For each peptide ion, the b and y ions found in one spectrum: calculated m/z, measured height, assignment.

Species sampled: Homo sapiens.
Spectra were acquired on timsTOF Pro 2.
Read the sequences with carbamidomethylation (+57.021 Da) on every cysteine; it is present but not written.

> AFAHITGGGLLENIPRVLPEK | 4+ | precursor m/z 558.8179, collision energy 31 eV
- 276.16 = 27 (y2)
- 373.21 = 16 (y3)
- 419.76 = 34 (y7²⁺)
- 427.21 = 38 (b4)
- 463.25 = 67 (b10²⁺)
- 476.30 = 43 (y8²⁺)
- 486.29 = 31 (y4)
- 519.79 = 3 (b11²⁺)
- 533.32 = 45 (y9²⁺)
- 540.29 = 20 (b5)
- 597.85 = 100 (y10²⁺)
- 641.33 = 17 (b13²⁺)
- 641.34 = 20 (b6)
- 654.39 = 62 (y11²⁺)
- 710.93 = 26 (y12²⁺)
- 739.44 = 32 (y13²⁺)
- 755.38 = 38 (b8)
- 796.46 = 45 (y15²⁺)
- 812.40 = 38 (b9)
- 838.51 = 27 (y7)
- 846.99 = 37 (y16²⁺)
- 903.53 = 6 (y17²⁺)
- 925.49 = 27 (b10)
- 951.60 = 27 (y8)
- 1007.58 = 24 (y19²⁺)
- 1038.57 = 15 (b11)
- 1065.64 = 35 (y9)
- 1194.68 = 43 (y10)

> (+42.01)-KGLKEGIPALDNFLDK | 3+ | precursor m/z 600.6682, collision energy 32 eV
- 328.19 = 57 (b6²⁺)
- 375.22 = 72 (y3)
- 376.18 = 64 (y6²⁺)
- 468.78 = 100 (b9²⁺)
- 525.32 = 45 (b10²⁺)
- 573.31 = 78 (y10²⁺)
- 655.38 = 82 (b6)
- 864.45 = 69 (y7)
- 936.55 = 39 (b9)
- 1032.54 = 48 (y9)
- 1145.62 = 66 (y10)

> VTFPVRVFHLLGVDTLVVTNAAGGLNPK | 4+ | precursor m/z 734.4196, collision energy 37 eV
- 244.17 = 47 (y2)
- 358.21 = 52 (y3)
- 471.75 = 38 (y10²⁺)
- 528.31 = 22 (y5)
- 542.31 = 46 (b9²⁺)
- 585.34 = 100 (y6)
- 598.85 = 10 (b10²⁺)
- 655.39 = 43 (b11²⁺)
- 656.37 = 85 (y7)
- 683.90 = 58 (b12²⁺)
- 727.41 = 48 (y8)
- 733.44 = 38 (b13²⁺)
- 790.95 = 32 (b14²⁺)
- 841.45 = 61 (y9)
- 841.47 = 63 (b15²⁺)
- 898.02 = 84 (b16²⁺)
- 942.50 = 36 (y10)
- 946.55 = 35 (b8)
- 947.55 = 65 (b17²⁺)
- 997.09 = 43 (b18²⁺)
- 1041.57 = 24 (y11)
- 1083.61 = 22 (b9)
- 1104.63 = 24 (b20²⁺)
- 1140.15 = 44 (b21²⁺)
- 1140.64 = 22 (y12)
- 1309.78 = 21 (b11)

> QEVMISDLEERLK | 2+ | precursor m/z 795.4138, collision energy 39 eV
- 258.11 = 100 (b2)
- 357.18 = 69 (b3)
- 416.30 = 51 (y3)
- 488.22 = 89 (b4)
- 545.34 = 95 (y4)
- 601.30 = 71 (b5)
- 674.38 = 70 (y5)
- 787.47 = 50 (y6)
- 902.49 = 65 (y7)
- 989.53 = 42 (y8)
- 1102.61 = 21 (y9)
- 1233.65 = 63 (y10)
- 1330.63 = 32 (b11)
- 1332.72 = 76 (y11)
- 1461.76 = 31 (y12)

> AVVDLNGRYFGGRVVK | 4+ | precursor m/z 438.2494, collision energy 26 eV
- 270.18 = 28 (b3)
- 541.32 = 18 (y9²⁺)
- 569.83 = 68 (y10²⁺)
- 615.39 = 48 (y6)
- 626.85 = 33 (y11²⁺)
- 683.39 = 100 (y12²⁺)
- 740.90 = 73 (y13²⁺)
- 762.46 = 32 (y7)

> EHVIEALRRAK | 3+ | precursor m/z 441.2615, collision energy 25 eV
- 267.11 = 78 (b2)
- 357.74 = 54 (y6²⁺)
- 366.18 = 41 (b3)
- 422.26 = 100 (y7²⁺)
- 478.80 = 54 (y8²⁺)
- 528.34 = 90 (y9²⁺)
- 530.35 = 44 (y4)
- 588.34 = 48 (b10²⁺)
- 596.87 = 49 (y10²⁺)
- 679.34 = 77 (b6)
- 956.60 = 33 (y8)

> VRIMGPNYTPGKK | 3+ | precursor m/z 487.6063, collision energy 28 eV
- 256.18 = 10 (b2)
- 275.21 = 17 (y2)
- 279.17 = 12 (b5²⁺)
- 332.23 = 14 (y3)
- 369.26 = 13 (b3)
- 429.28 = 100 (y4)
- 452.75 = 10 (y8²⁺)
- 466.24 = 11 (b8²⁺)
- 481.26 = 15 (y9²⁺)
- 500.30 = 44 (b4)
- 516.77 = 13 (b9²⁺)
- 530.33 = 42 (y5)
- 557.32 = 82 (b5)
- 654.38 = 8 (b6)
- 657.85 = 10 (b12²⁺)
- 693.39 = 24 (y6)
- 768.42 = 43 (b7)
- 807.44 = 26 (y7)
- 904.49 = 2 (y8)
- 931.48 = 5 (b8)
- 961.51 = 6 (y9)
- 1032.53 = 4 (b9)
- 1186.60 = 5 (b11)

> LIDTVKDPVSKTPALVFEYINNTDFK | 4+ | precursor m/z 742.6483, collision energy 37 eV
- 738.34 = 44 (y6)
- 785.44 = 39 (b7)
- 789.96 = 78 (b15²⁺)
- 839.49 = 83 (b16²⁺)
- 851.43 = 100 (y7)
- 977.55 = 78 (b18²⁺)
- 981.56 = 56 (b9)
- 1014.49 = 18 (y8)
- 1068.59 = 6 (b10)
- 1143.53 = 51 (y9)
- 1263.17 = 51 (y22²⁺)
- 1290.60 = 58 (y10)

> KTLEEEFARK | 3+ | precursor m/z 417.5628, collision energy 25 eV
- 374.25 = 27 (y3)
- 472.28 = 29 (b4)
- 511.27 = 47 (y8²⁺)
- 521.32 = 46 (y4)
- 552.79 = 68 (b9²⁺)
- 561.79 = 100 (y9²⁺)
- 601.32 = 57 (b5)
- 650.36 = 41 (y5)
- 730.36 = 42 (b6)
- 779.40 = 27 (y6)
- 908.45 = 42 (y7)
- 1021.53 = 33 (y8)